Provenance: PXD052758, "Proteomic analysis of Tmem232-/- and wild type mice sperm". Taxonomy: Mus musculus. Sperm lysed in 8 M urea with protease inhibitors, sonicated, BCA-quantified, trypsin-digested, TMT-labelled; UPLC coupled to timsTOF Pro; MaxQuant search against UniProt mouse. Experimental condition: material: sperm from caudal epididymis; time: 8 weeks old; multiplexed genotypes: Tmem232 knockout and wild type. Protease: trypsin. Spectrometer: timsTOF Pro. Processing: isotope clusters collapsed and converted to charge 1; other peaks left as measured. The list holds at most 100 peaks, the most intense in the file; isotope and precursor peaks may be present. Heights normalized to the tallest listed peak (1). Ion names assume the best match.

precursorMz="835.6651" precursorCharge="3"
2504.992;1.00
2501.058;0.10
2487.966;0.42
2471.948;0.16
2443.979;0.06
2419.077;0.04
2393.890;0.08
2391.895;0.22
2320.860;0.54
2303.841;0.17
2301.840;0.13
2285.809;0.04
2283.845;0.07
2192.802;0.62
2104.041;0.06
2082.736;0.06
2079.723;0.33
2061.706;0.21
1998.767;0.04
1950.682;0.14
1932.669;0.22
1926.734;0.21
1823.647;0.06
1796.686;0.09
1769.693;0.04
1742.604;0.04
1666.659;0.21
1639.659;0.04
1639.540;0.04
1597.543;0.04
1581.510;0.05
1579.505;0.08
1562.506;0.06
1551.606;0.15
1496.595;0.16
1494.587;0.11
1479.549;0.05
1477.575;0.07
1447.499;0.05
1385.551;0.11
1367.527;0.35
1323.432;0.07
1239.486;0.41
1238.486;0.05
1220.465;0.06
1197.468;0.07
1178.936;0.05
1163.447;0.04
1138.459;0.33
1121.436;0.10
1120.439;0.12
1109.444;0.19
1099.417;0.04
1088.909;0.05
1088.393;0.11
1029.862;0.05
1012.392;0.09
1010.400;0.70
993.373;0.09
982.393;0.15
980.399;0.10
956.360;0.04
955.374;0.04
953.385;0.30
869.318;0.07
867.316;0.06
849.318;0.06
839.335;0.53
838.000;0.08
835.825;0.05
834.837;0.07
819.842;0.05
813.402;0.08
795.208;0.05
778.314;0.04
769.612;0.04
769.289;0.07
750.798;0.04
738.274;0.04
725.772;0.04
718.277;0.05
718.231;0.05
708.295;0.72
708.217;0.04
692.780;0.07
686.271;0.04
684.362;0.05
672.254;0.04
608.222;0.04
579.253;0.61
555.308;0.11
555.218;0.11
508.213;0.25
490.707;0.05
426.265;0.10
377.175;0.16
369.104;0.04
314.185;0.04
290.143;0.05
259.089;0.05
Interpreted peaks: 290.143: y2, 377.175: y3, 508.213: y4, 579.253: y5, 708.295: y6, 1579.505: y13, 1950.682: y16, 2079.723: y17, 2192.802: y18, 2320.860: y19, 2391.895: y20, 426.265: b4, 555.308: b5, 1926.734: b16, 1932.669: y16-H2O, 2061.706: y17-H2O, 1088.393: y18-NH3^2, 2303.841: y19-NH3, 2504.992: p
Interpretation: IAQLEEELEEEQGNM[Oxidation]EAMSDR with a calcium ion in place of two protons (+37.947 Da); the site is not settled - 90%
Protein's organism: Mus musculus | Observed mass: 2503.973 Da